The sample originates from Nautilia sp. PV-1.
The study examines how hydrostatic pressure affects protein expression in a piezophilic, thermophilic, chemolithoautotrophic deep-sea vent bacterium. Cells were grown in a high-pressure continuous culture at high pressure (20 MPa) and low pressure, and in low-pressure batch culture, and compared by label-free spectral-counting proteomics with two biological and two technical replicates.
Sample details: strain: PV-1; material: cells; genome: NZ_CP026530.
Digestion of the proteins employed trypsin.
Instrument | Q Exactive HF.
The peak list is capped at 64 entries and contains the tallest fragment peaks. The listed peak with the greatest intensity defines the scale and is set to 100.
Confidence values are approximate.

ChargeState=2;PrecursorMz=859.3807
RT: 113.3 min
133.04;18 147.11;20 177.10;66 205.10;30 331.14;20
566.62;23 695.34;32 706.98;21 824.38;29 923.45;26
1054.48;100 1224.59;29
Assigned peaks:
immonium C(cam)	133.04
y1	147.11
a2	177.10
b2	205.10
internal-C(cam)GI	331.14
y6	695.34
y7	824.38
y8	923.45
y9	1054.48
y11	1224.59
Interpretation: GFEC(cam)GIMVEGYNDVK (confidence 99%)
PTMs: carbamidomethylation on C4
Precursor error: -1.1 ppm
Backbone bonds with an ion: 7 of 14
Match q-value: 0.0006
Measured neutral mass: 1716.747 Da